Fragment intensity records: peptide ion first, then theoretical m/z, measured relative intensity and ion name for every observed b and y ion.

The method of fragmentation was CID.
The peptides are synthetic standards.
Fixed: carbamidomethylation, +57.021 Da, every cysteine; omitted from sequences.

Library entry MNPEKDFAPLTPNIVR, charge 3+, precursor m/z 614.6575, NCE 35
246.091 12 b_2
299.687 9 y_5^2
350.211 5 y_6^2
455.279 51 y_8^2
467.210 7 b_8^2
472.186 2 b_4
490.798 5 y_9^2
501.314 3 y_4
515.737 9 b_9^2
564.332 2 y_10^2
572.279 15 b_10^2
598.367 41 y_5
600.281 7 b_5
622.803 6 b_11^2
671.329 1 b_12^2
699.415 21 y_6
715.308 7 b_6
798.941 100 y_14^2
812.499 5 y_7
855.962 5 y_15^2
862.376 3 b_7
909.552 15 y_8
933.413 37 b_8
1143.550 1 b_10
1244.598 2 b_11

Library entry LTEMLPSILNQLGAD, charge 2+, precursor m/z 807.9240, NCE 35
262.103 1 y_3
344.182 3 b_3
375.187 3 y_4
475.222 7 b_4
503.246 2 y_5
588.306 35 b_5
617.289 18 y_6
685.359 5 b_6
730.373 45 y_7
772.391 6 b_7
843.457 5 y_8
885.475 29 b_8
930.489 2 y_9
998.559 15 b_9
1027.542 100 y_10
1112.602 3 b_10
1140.626 13 y_11
1240.661 4 b_11
1271.666 2 y_12
1353.745 7 b_12
1410.766 1 b_13

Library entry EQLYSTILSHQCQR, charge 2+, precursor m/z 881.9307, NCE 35
258.108 1 b_2
303.178 2 y_2
371.193 4 b_3
463.208 10 y_3
464.725 2 y_7^2
534.256 4 b_4
571.790 3 y_9^2
586.801 2 b_10^2
591.267 27 y_4
615.306 7 y_10^2
621.288 2 b_5
696.838 14 y_11^2
722.336 5 b_6
728.326 42 y_5
730.846 1 b_12^2
753.380 27 y_12^2
815.358 100 y_6
817.409 21 y_13^2
835.420 5 b_7
928.442 88 y_7
948.504 3 b_8
1035.536 2 b_9
1041.526 28 y_8
1142.573 28 y_9
1172.595 7 b_10
1229.606 44 y_10
1300.653 8 b_11
1392.669 16 y_11
1460.684 2 b_12
1505.753 7 y_12
1588.742 4 b_13

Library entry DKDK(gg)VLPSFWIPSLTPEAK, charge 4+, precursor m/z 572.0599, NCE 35
218.150 3 y_2
244.129 2 b_2
350.685 4 b_5^2
407.227 100 b_6^2
421.735 63 y_8^2
444.245 10 y_4
455.753 6 b_7^2
478.277 1 y_9^2
481.926 10 b_11^3
499.269 4 b_8^2
514.277 2 b_12^3
543.287 5 b_13^3
545.293 8 y_5
601.294 3 b_4
614.665 7 b_15^3
643.028 3 y_16^3
644.850 3 y_11^2
658.377 8 y_6
665.843 42 b_10^2
681.370 4 y_17^3
688.366 2 y_12^2
690.030 1 b_17^3
700.362 11 b_5
713.709 5 b_18^3
722.385 50 b_11^2
724.068 5 y_18^3
736.893 29 y_13^2
745.409 6 y_7
793.435 2 y_14^2
813.446 28 b_6
814.428 15 b_13^2
842.462 22 y_8
870.970 3 b_14^2

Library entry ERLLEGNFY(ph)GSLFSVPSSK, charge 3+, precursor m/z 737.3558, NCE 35
234.145 2 y_2
286.151 1 b_2
321.177 2 y_3
376.203 2 y_7^2
399.235 1 b_3
418.230 86 y_4
432.745 2 y_8^2
480.251 3 b_8^2
512.319 5 b_4
517.298 22 y_5
601.766 18 b_9^2
604.330 64 y_6
626.286 4 y_11^2
630.276 11 b_10^2
641.362 9 b_5
673.792 28 b_11^2
698.383 2 b_6
699.821 13 y_12^2
751.398 100 y_7
756.842 1 y_13^2
785.353 4 y_14^2
803.869 51 b_13^2
812.426 6 b_7
847.385 15 b_14^2
849.874 2 y_15^2
864.483 14 y_8
896.919 36 b_15^2
906.416 2 y_16^2
945.445 1 b_16^2
951.515 4 y_9
959.495 5 b_8
962.958 2 y_17^2
988.961 1 b_17^2
1008.536 18 y_10
1032.477 1 b_18^2
1202.524 2 b_9
1251.566 3 y_11
1346.578 2 b_11
1459.662 1 b_12

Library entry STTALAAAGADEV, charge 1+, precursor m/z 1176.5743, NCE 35
545.293 6 b_6
561.251 10 y_6
616.330 15 b_7
632.289 19 y_7
687.367 23 b_8
703.326 11 y_8
744.389 12 b_9
815.426 30 b_10
816.410 8 y_9
887.447 4 y_10
930.453 24 b_11
988.495 32 y_11
1059.495 100 b_12

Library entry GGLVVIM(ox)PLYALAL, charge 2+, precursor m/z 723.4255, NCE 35
327.203 17 b_4
387.260 17 y_4
426.271 67 b_5
539.355 83 b_6
550.324 17 y_5
686.391 100 b_7
760.460 92 y_7
896.527 17 b_9
907.496 83 y_8
1020.580 58 y_9
1059.591 42 b_10
1119.648 17 y_10
1130.628 42 b_11
1218.717 17 y_11
1243.712 67 b_12
1314.749 17 b_13

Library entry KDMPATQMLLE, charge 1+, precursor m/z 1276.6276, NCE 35
543.260 7 b_5
644.307 20 b_6
772.366 33 b_7
902.465 27 y_8
903.406 100 b_8
1016.490 80 b_9
1033.506 40 y_9
1129.574 73 b_10
1148.533 27 y_10

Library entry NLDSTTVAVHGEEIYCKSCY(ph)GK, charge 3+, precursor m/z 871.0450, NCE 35
343.161 8 b_3
411.664 3 y_6^2
430.193 4 b_4
447.164 3 y_3
491.680 5 y_7^2
519.764 2 b_10^2
531.241 3 b_5
548.275 1 b_11^2
573.211 8 y_8^2
607.195 3 y_4
612.796 2 b_12^2
629.753 6 y_9^2
632.289 3 b_6
677.318 4 b_13^2
694.227 17 y_5
731.357 5 b_7
733.860 3 b_14^2
758.796 2 y_11^2
787.307 20 y_12^2
802.394 5 b_8
815.391 5 b_15^2
822.322 18 y_6
855.836 44 y_13^2
901.463 3 b_9
905.370 20 y_14^2
940.889 91 y_15^2
959.454 1 b_17^2
982.352 6 y_7
990.423 37 y_16^2
1002.970 1 b_18^2
1038.521 8 b_10
1040.947 31 y_17^2
1082.985 5 b_19^2
1091.471 21 y_18^2
1095.543 2 b_11
1134.987 100 y_19^2
1145.416 8 y_8
1192.500 93 y_20^2
1204.500 1 b_20^2
1224.585 3 b_12
1249.042 1 y_21^2
1258.500 3 y_9
1353.628 3 b_13
1387.542 1 y_10
1466.712 1 b_14
1573.606 3 y_12
1629.776 1 b_15
1710.665 1 y_13

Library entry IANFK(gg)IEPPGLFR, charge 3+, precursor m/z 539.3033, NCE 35
185.128 2 b_2
295.176 8 y_5^2
299.171 2 b_3
322.187 3 y_2
343.703 100 y_6^2
401.235 2 b_6^2
408.224 3 y_7^2
446.240 4 b_4
464.766 3 y_8^2
465.756 20 b_7^2
492.293 4 y_4
514.282 11 b_8^2
585.835 2 y_9^2
589.346 18 y_5
659.369 3 y_10^2
686.398 46 y_6
688.378 7 b_5
716.391 8 y_11^2
751.909 4 y_12^2
801.462 5 b_6
815.441 2 y_7
930.504 22 b_7

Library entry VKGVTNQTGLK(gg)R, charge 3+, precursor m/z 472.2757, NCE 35
175.119 6 y_1
209.132 2 y_2^2
228.171 19 b_2
243.158 3 b_5^2
265.674 4 y_3^2
285.192 3 b_3
294.185 12 y_4^2
300.179 5 b_6^2
344.709 19 y_5^2
364.208 14 b_7^2
384.261 12 b_4
408.738 9 y_6^2
414.732 27 b_8^2
417.257 26 y_2
443.243 7 b_9^2
465.759 4 y_7^2
485.308 4 b_5
499.785 6 b_10^2
516.283 23 y_8^2
530.341 21 y_3
565.817 4 y_9^2
587.362 100 y_4
594.328 90 y_10^2
599.351 8 b_6
620.854 12 b_11^2
658.376 8 y_11^2
688.410 41 y_5
727.410 10 b_7
816.469 1 y_6
828.457 4 b_8
885.479 2 b_9

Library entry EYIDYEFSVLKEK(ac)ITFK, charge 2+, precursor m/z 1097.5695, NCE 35
395.229 19 y_3
406.197 2 b_3
508.313 12 y_4
521.224 6 b_4
524.824 2 y_8^2
574.358 5 y_9^2
617.874 1 y_10^2
678.419 24 y_5
684.288 7 b_5
691.408 7 y_11^2
694.343 2 b_11^2
755.929 9 y_12^2
807.461 42 y_6
813.330 8 b_6
837.461 100 y_13^2
894.975 39 y_14^2
900.459 2 b_14^2
935.556 56 y_7
950.983 1 b_15^2
951.517 17 y_15^2
960.399 9 b_7
1024.517 1 b_16^2
1033.048 21 y_16^2
1047.431 6 b_8
1048.640 74 y_8
1146.499 7 b_9
1147.708 29 y_9
1234.741 54 y_10
1259.583 8 b_10
1381.809 57 y_11
1387.678 1 b_11
1510.852 29 y_12
1516.721 13 b_12
1673.915 9 y_13
1686.826 9 b_13
1788.942 7 y_14
1799.910 14 b_14
1900.958 2 b_15
1902.026 5 y_15